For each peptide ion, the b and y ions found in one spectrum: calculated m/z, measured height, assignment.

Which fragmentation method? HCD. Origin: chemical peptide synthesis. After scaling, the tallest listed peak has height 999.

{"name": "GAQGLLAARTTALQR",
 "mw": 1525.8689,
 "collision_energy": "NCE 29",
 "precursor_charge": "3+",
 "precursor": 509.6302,
 "peak_mz": [129.066,175.119,257.124,314.146,423.251,427.230,458.770,487.299,494.288,550.830,607.372,635.883,689.394,699.912],
 "h": [90,20,30,30,10,10,110,20,300,370,140,999,20,320],
 "assignment": ["b2","y1","b3","b4","y7²⁺","b5","y8²⁺","y4","y9²⁺","y10²⁺","y11²⁺","y12²⁺","y6","y13²⁺"]}

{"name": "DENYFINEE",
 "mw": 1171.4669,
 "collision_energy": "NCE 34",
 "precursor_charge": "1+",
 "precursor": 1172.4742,
 "peak_mz": [245.077,277.103,359.120,391.146,522.183,669.251,782.336],
 "h": [380,40,999,90,549,130,20],
 "assignment": ["b2","y2","b3","y3","b4","b5","b6"]}

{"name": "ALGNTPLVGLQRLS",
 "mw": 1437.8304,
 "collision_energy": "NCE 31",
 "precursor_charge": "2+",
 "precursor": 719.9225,
 "peak_mz": [185.128,242.150,356.193,375.235,457.241,491.806,503.294,542.330,616.378,673.399,766.446,772.468,885.552,982.604,1083.652,1197.695,1254.716],
 "h": [120,40,40,40,120,120,70,30,40,400,20,190,70,999,80,20,110],
 "assignment": ["b2","b3","b4","y3","b5","y9²⁺","y4","y10²⁺","y5","y6","b8","y7","y8","y9","y10","y11","y12"]}

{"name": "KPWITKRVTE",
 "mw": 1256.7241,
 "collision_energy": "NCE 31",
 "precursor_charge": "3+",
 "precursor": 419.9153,
 "peak_mz": [148.060,226.155,249.108,367.214,412.234,423.756,455.785,504.278,516.795,525.318,555.843,565.322,632.373,733.420,846.504,1032.584],
 "h": [140,40,30,40,30,30,10,90,260,50,10,999,100,300,390,90],
 "assignment": ["y1","b2","y2","y6²⁺","b3","y7²⁺","b7²⁺","y4","y8²⁺","b4","b9²⁺","y9²⁺","y5","y6","y7","y8"]}

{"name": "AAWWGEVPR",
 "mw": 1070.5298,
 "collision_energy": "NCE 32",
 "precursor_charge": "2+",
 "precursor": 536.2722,
 "peak_mz": [143.081,175.119,272.172,329.161,371.240,372.195,465.235,500.283,515.240,557.304,743.383,929.463,1000.500],
 "h": [60,50,170,170,130,20,30,80,20,999,849,140,10],
 "assignment": ["b2","y1","y2","b3","y3","y6²⁺","y7²⁺","y4","b4","y5","y6","y7","y8"]}

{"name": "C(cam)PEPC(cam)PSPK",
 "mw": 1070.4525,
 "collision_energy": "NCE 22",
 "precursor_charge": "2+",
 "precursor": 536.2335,
 "peak_mz": [244.166,258.091,331.198,343.171,387.133,407.692,428.250,456.218,484.186,588.281,644.217,685.334,814.376,828.302,911.429],
 "h": [276,234,42,170,723,85,298,425,42,64,64,999,298,128,85],
 "assignment": ["y2","b2","y3","y6²⁺","b3","y7²⁺","y4","y8²⁺","b4","y5","b5","y6","y7","b7","y8"]}

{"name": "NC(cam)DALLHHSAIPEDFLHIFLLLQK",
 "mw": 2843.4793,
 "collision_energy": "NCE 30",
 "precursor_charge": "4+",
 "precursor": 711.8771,
 "peak_mz": [147.113,275.081,275.171,388.255,390.108,461.145,481.219,501.340,506.321,524.735,525.240,538.308,560.254,562.863,614.424,616.796,636.397,657.644,674.379,693.911,695.339,720.065,744.362,757.760,758.432,761.492,782.056,787.357,795.454,806.958,819.134,824.372,857.476,860.891,863.501,874.576,899.019,910.819,917.433,942.535,985.963,1011.065,1011.635,1079.594,1116.039,1119.500,1124.719,1172.581,1229.123,1232.584,1612.910],
 "h": [180,270,130,140,90,60,40,90,270,50,20,190,170,40,70,120,140,70,170,80,60,230,80,110,90,370,70,120,220,999,300,50,659,70,100,280,50,130,70,200,50,140,320,50,50,20,60,60,30,100,70],
 "assignment": ["y1","b2","y2","y3","b3","b4","b8²⁺","y4","y8²⁺","b9²⁺","b14³⁺","y13³⁺","b10²⁺","y9²⁺","y5","b11²⁺","y10²⁺","b17³⁺","y17³⁺","y11²⁺","b18³⁺","y18³⁺","b19³⁺","y19³⁺","y12²⁺","y6","b20³⁺","b14²⁺","y20³⁺","y13²⁺","y21³⁺","b7","y22³⁺","b15²⁺","y14²⁺","y7","y15²⁺","y23³⁺","b16²⁺","y16²⁺","b17²⁺","y17²⁺","y8","y18²⁺","b19²⁺","b10","y9","b20²⁺","b21²⁺","b11","y13"]}